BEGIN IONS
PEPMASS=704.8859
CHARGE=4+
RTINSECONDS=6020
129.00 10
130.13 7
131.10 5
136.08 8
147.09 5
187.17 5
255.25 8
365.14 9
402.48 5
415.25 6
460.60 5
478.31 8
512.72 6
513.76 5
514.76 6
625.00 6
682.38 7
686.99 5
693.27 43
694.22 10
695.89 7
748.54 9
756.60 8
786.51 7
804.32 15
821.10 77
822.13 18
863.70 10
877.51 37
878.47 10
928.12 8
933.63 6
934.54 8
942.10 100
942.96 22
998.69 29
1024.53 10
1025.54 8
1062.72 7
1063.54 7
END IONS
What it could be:
#1 TEITELRRTLQGLEIELQSQLSMK (confidence 0.90)
Monoisotopic mass: 2815.5113 Da | Matched intensity: 66% | Protein's organism: Mus musculus | Residues the ladder does not order: T1-E5, L6-L13, S19-Q20, S22-M23
Annotated peaks:
942.10: b_16^2
821.10: b_14^2
693.27: y_6
877.51: b_15^2
998.69: b_17^2
804.32: y_7-NH3
694.22: y_6 M+1
129.00: y_1-H2O
748.54: y_19^3
365.14: y_3
934.54: y_8
756.60: b_13^2
478.31: y_4
1062.72: b_18^2
147.09: y_1

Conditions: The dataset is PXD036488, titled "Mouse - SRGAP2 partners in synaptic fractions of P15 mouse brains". Species of origin: Mus musculus. Experimental condition: strain: Swiss; material: brain synaptic membrane fraction; time: postnatal day 15; extract: co-immunoprecipitation, on-bead tryptic digest. The protease here was trypsin. Measured on Orbitrap Fusion (HCD). Low-resolution MS/MS; allow 0.5 m/z on fragment masses.